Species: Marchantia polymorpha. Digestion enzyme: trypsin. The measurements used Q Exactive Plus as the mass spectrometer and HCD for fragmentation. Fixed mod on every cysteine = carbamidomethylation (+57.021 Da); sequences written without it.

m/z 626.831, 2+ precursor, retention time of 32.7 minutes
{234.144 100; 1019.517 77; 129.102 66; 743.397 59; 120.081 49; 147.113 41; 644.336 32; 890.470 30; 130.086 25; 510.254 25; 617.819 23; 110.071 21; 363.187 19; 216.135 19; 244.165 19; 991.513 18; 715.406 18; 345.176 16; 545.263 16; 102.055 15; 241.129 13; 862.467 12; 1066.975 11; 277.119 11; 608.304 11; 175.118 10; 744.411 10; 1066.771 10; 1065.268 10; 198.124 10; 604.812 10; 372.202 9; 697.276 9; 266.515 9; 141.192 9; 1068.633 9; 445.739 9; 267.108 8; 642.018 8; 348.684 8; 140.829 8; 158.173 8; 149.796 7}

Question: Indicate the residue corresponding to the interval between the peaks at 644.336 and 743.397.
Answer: The spacing of 99.061 matches valine (V), whose residue mass is 99.068.

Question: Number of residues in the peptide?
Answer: It has 11 residues.

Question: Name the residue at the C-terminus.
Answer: It is lysine (K).

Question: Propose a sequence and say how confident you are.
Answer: TRGTEVVFESK (very high, 99%)

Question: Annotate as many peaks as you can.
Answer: y1 at 147.113 | y2 at 234.144 | y3 at 363.187 | y4 at 510.254 | b5 at 545.263 | b6 at 644.336 | b7 at 743.397 | b7²⁺ at 372.202 | b8 at 890.470 | b8²⁺ at 445.739 | b9 at 1019.517 | y1-H2O at 129.102 | y1-NH3 at 130.086 | y2-H2O at 216.135 | y3-H2O at 345.176 | b2-NH3 at 241.129 | a7 at 715.406 | a9 at 991.513 | precursor-H2O²⁺ at 617.819 | int(FE) at 277.119 | imm E at 102.055 | imm F at 120.081

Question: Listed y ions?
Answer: y1, y2, y3 and y4.

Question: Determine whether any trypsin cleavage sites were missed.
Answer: The enzyme failed to cut after R2, giving a count of 1.